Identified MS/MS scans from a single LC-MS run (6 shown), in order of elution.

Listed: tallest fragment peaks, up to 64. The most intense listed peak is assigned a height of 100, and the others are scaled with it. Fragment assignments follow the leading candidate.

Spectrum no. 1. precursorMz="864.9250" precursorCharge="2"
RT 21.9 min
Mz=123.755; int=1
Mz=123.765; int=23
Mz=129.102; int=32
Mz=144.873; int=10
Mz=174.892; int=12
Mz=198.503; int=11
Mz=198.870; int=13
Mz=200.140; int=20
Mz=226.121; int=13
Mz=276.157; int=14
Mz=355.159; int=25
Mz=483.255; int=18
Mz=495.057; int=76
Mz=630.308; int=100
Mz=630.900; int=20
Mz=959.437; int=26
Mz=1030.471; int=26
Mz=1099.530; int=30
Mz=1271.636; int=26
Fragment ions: 200.14 -> b_2, 276.16 -> y_2, 355.16 -> PAAD internal, 483.26 -> PAADK internal, 630.31 -> y_6, 959.44 -> y_10, 1030.47 -> y_11, 1099.53 -> b_11, 1271.64 -> y_13
Peptide: AKEELQANGSAPAADKE
Match confidence: very likely

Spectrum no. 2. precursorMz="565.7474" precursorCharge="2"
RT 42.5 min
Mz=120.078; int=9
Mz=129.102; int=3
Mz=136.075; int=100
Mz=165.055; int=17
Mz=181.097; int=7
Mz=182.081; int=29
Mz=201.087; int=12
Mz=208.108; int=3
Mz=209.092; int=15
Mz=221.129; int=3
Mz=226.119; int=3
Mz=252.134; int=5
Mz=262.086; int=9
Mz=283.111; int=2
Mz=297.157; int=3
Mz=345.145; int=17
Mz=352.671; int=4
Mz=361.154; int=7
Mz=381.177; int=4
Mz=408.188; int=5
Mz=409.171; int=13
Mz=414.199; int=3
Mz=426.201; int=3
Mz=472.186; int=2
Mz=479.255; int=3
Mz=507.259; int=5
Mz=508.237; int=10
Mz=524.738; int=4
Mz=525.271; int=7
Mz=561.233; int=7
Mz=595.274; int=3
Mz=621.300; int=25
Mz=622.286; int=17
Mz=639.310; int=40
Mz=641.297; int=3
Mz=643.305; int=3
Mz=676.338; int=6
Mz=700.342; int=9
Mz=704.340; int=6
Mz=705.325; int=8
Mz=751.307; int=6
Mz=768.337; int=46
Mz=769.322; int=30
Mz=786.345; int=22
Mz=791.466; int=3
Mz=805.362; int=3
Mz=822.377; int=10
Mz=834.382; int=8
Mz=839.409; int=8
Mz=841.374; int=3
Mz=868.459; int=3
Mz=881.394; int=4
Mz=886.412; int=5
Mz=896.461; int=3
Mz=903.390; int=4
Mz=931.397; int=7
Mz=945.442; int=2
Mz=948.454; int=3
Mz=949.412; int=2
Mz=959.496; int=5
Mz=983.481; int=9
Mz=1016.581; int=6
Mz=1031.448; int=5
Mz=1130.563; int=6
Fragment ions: 136.08 -> imm Y, 182.08 -> y_1, 201.09 -> AE internal, 208.11 -> b_2-H2O, 209.09 -> b_2-NH3, 226.12 -> b_2, 262.09 -> NM[Oxidation] internal, 297.16 -> b_3, 345.15 -> y_2, 361.15 -> VNM[Oxidation] internal, 408.19 -> b_4-H2O, 409.17 -> b_4-NH3, 414.20 -> AEVN internal, 426.20 -> b_4, 507.26 -> b_5-H2O, 508.24 -> b_5-NH3, 525.27 -> b_5, 621.30 -> b_6-H2O, 622.29 -> b_6-NH3, 639.31 -> b_6, 641.30 -> y_5-CH4SO, 768.34 -> b_7-H2O, 769.32 -> b_7-NH3, 786.35 -> b_7, 841.37 -> y_7-CH4SO, 931.40 -> b_8-H2O, 949.41 -> b_8
Peptide: QPAEVNM[Oxidation]YY
Match confidence: near certain

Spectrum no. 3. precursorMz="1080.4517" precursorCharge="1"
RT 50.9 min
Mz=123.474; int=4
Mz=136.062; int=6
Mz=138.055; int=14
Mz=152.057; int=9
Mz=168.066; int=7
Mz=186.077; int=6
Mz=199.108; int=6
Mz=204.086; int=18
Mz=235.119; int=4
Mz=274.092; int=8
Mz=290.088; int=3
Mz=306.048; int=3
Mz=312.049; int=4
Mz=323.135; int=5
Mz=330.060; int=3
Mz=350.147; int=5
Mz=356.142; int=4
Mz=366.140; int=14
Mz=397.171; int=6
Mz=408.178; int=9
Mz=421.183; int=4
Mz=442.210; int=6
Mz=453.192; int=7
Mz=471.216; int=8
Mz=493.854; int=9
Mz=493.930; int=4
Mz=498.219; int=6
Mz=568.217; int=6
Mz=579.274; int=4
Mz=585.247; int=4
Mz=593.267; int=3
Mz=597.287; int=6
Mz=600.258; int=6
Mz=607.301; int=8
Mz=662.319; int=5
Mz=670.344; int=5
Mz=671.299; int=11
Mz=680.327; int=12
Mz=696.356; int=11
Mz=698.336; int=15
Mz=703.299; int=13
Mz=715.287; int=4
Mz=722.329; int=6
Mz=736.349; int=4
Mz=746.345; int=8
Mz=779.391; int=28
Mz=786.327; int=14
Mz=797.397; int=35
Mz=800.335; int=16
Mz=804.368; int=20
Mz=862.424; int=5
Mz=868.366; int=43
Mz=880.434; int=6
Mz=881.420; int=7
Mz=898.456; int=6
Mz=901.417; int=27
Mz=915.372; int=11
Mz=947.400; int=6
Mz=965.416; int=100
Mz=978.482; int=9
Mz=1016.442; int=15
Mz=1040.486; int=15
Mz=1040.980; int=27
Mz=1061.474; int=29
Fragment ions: 350.15 -> b_3, 356.14 -> HAM[Oxidation] internal, 421.18 -> b_4, 453.19 -> PHAM[Oxidation] internal, 568.22 -> b_5, 600.26 -> PHAM[Oxidation]F internal, 671.30 -> PHAM[Oxidation]FA internal, 715.29 -> b_6, 722.33 -> b_7-CH4SO, 786.33 -> b_7, 804.37 -> y_7-CH4SO, 868.37 -> y_7, 901.42 -> y_8-CH4SO, 915.37 -> b_8, 947.40 -> y_8-H2O, 965.42 -> y_8, 1016.44 -> parent-CH4SO
Peptide: DPHAM[Oxidation]FAEF
Match confidence: near certain

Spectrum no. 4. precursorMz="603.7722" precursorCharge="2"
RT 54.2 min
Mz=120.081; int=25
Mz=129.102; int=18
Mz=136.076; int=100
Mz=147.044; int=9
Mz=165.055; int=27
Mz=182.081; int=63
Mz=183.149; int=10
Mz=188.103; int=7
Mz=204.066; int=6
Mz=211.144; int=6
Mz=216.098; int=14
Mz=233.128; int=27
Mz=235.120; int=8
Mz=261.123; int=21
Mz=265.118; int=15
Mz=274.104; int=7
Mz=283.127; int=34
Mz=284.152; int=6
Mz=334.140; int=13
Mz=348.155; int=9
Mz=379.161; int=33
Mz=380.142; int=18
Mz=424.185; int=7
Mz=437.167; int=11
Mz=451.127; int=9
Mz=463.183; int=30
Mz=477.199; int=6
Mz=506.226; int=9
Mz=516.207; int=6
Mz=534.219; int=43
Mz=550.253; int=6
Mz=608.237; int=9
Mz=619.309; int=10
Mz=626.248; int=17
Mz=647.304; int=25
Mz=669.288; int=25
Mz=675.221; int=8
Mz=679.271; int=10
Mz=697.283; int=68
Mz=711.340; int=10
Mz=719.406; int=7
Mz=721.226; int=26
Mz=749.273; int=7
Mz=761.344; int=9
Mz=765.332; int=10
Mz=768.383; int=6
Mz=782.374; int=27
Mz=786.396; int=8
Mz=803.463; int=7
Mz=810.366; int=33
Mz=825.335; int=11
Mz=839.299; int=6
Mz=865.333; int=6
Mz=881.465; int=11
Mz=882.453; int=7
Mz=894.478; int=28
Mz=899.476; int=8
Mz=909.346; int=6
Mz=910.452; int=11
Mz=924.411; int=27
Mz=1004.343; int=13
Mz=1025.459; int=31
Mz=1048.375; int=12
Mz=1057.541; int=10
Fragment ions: 136.08 -> imm Y, 182.08 -> y_1, 188.10 -> NT-CO internal, 216.10 -> NT internal, 233.13 -> a_2, 261.12 -> b_2, 265.12 -> y_2-H2O, 274.10 -> SDA internal, 283.13 -> y_2, 348.16 -> PYS internal, 379.16 -> y_3-H2O, 380.14 -> y_3-NH3, 424.19 -> b_3, 437.17 -> YSDA internal, 463.18 -> PYSD internal, 534.22 -> PYSDA internal, 608.24 -> b_5-H2O, 626.25 -> b_5, 647.30 -> PYSDAI internal, 669.29 -> a_6, 679.27 -> b_6-H2O, 697.28 -> b_6, 765.33 -> y_7-H2O, 782.37 -> a_7, 810.37 -> b_7, 924.41 -> b_8, 1025.46 -> b_9
Peptide: YPYSDAINTY
Match confidence: near certain

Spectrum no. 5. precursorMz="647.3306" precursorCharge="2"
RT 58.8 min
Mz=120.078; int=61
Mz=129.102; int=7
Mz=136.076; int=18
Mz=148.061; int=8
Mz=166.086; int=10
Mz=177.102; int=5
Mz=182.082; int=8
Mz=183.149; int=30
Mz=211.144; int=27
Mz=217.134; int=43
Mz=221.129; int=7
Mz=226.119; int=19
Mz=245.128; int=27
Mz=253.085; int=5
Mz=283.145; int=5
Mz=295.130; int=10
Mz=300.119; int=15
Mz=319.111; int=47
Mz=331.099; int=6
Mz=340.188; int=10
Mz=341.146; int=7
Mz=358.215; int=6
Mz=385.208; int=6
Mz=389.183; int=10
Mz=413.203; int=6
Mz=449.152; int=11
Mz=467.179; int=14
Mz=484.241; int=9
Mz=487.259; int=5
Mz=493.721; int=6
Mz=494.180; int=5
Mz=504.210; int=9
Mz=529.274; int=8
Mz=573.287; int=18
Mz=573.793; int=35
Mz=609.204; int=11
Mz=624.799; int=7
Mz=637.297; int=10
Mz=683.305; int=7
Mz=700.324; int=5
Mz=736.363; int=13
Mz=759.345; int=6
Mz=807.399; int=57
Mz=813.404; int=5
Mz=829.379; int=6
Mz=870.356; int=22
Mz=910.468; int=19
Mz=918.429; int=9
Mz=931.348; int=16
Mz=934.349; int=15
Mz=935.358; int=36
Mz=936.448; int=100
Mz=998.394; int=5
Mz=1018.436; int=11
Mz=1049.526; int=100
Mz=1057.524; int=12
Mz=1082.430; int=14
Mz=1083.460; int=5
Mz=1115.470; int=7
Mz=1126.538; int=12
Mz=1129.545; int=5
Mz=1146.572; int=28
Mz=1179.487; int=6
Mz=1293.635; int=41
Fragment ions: 166.09 -> y_1, 183.15 -> PL-CO internal, 211.14 -> PL internal, 217.13 -> a_2, 245.13 -> b_2, 340.19 -> PLE internal, 358.22 -> b_3, 487.26 -> b_4, 529.27 -> b_9++, 573.79 -> y_10++, 637.30 -> y_5, 736.36 -> y_6, 807.40 -> y_7, 918.43 -> y_8-H2O, 936.45 -> y_8, 1049.53 -> y_9, 1057.52 -> b_9, 1129.55 -> y_10-NH3, 1146.57 -> y_10
Peptide: FPLEAVREDAF
Match confidence: near certain

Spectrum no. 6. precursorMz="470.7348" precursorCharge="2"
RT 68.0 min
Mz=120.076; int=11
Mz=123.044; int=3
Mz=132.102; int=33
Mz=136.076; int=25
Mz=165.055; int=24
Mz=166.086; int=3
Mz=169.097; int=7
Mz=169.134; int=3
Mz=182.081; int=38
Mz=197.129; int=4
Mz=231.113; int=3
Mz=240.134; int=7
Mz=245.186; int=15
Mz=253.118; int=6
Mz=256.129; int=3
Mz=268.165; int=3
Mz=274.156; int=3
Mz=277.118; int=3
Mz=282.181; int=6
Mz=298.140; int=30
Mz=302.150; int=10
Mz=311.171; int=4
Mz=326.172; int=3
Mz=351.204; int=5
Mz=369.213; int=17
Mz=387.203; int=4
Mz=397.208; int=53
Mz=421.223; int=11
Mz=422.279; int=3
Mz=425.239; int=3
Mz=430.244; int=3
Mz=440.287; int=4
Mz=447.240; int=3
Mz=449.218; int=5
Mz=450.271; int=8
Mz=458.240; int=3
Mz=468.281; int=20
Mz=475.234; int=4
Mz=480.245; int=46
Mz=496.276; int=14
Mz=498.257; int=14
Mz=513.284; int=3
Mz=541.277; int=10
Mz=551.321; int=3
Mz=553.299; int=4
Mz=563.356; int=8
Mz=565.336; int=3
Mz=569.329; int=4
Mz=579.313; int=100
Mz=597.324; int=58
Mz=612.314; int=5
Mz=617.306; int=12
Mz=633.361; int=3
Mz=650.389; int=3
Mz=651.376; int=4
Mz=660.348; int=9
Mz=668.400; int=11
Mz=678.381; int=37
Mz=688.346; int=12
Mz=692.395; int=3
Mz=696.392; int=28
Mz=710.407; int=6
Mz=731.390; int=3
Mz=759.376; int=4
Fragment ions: 136.08 -> imm Y, 182.08 -> y_1, 253.12 -> y_2, 274.16 -> a_3, 302.15 -> b_3, 421.22 -> a_4, 449.22 -> b_4, 617.31 -> b_6, 660.35 -> a_7, 688.35 -> b_7, 731.39 -> a_8, 759.38 -> b_8
Peptide: FPGFPAAAY
Match confidence: very likely

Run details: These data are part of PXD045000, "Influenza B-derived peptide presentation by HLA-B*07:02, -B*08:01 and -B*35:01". Sampled organism(s): Homo sapiens. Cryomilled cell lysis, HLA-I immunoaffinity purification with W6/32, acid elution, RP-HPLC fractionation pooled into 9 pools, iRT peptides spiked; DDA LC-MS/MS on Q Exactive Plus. Recorded for this sample: strain: C1R.B*35:01; material: B-lymphoblastoid cells; genotype: transfected with HLA-B*35:01; treatment: uninfected; extract: HLA class I peptides immunopurified with W6/32 antibody; fraction: pool 6. The peptides were analyzed without enzymatic digestion.